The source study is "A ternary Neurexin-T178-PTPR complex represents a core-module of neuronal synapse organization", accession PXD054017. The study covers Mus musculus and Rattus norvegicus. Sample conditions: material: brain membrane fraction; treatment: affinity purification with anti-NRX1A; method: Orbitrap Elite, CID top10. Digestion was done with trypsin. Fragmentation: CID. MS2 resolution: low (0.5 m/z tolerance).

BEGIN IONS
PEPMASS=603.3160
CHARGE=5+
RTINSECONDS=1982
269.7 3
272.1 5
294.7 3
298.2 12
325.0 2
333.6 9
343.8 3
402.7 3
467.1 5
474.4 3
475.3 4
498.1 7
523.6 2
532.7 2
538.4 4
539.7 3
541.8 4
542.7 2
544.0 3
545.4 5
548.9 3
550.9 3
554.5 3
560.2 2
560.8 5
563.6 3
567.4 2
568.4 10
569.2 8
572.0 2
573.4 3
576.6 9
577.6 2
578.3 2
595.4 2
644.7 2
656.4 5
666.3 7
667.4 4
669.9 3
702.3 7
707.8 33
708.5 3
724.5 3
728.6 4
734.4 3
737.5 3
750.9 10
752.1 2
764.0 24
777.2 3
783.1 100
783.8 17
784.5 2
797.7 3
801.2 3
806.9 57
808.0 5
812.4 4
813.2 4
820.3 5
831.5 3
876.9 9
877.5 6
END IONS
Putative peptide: ARAPAAQPPAEHGPPPPRPAPGPAEPPEPR
P(correct): 0.90
Mods: none
Molecular formula: C134H206N42O38
Theoretical neutral mass: 3011.5478 Da
Mass error: -1.4 ppm
Cleavages seen: 9 of 29
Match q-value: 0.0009
Measured neutral mass: 3011.544 Da
Order taken from the database: A1-A5, P9-G22, P23-A24, P27-E28, P29-R30
What each peak is:
  783.1 y15^2 or y23^3
  806.9 b25^3
  707.8 b22^3
  764.0 b24^3
  298.2 y5^2
  750.9 y22^3
  333.6 b7^2
  666.3 b7
  498.1 y4
  272.1 y2
  467.1 b5
  538.4 b6
  667.4 b7 M+1
  595.4 y5